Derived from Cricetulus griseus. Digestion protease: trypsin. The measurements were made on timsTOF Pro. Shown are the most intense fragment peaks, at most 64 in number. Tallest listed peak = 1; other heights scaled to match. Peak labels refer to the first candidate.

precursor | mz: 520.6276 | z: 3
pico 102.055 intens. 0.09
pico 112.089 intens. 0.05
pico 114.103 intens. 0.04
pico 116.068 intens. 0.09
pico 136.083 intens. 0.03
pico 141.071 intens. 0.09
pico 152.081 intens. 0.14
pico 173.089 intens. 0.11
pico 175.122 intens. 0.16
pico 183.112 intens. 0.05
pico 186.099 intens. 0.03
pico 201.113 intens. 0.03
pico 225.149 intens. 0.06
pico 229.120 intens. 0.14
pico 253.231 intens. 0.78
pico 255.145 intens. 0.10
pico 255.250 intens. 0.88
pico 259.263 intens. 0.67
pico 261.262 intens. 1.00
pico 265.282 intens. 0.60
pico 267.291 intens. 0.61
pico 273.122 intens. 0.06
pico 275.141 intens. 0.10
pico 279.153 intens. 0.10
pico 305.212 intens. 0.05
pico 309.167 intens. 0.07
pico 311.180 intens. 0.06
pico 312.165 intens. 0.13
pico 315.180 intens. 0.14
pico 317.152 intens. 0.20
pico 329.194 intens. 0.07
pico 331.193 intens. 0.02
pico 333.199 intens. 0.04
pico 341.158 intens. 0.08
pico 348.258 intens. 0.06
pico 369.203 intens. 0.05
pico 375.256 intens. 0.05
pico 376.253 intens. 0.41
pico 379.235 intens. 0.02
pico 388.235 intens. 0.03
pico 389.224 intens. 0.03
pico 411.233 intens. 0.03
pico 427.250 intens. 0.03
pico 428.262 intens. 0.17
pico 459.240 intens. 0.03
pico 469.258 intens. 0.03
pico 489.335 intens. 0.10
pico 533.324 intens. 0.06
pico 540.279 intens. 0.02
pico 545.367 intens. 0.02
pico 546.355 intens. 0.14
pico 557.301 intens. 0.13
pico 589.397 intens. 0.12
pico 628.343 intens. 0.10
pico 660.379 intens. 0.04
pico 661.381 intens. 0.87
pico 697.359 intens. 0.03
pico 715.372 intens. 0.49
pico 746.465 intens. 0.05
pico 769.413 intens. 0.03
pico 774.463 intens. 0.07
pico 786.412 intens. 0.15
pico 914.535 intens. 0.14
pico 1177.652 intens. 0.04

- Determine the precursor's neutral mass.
  1558.861 Da = 3 × (m/z − 1.00728).

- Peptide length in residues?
  Length: 13 residues.

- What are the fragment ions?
  175.122 is y1; 329.194 is y3; 428.262 is y4; 557.301 is y5; 279.153 is y5 2+; 628.343 is y6; 715.372 is y7; 786.412 is y8; 376.253 is b1; 489.335 is b2; 546.355 is b3; 661.381 is b4; 774.463 is b5; 255.145 is y2-NH3; 311.180 is y3-H2O; 312.165 is y3-NH3; 411.233 is y4-NH3; 540.279 is y5-NH3; 697.359 is y7-H2O; 914.535 is b7-H2O; 348.258 is a1; 102.055 is immonium E; 305.212 is tag ion

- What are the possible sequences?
  [TMTpro]-AIGDLASAEVGPR
Confidence in the match: 99%

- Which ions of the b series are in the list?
  b1, b2, b3, b4 and b5.

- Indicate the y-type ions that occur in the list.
  y1, y3, y4, y5, y6, y7 and y8.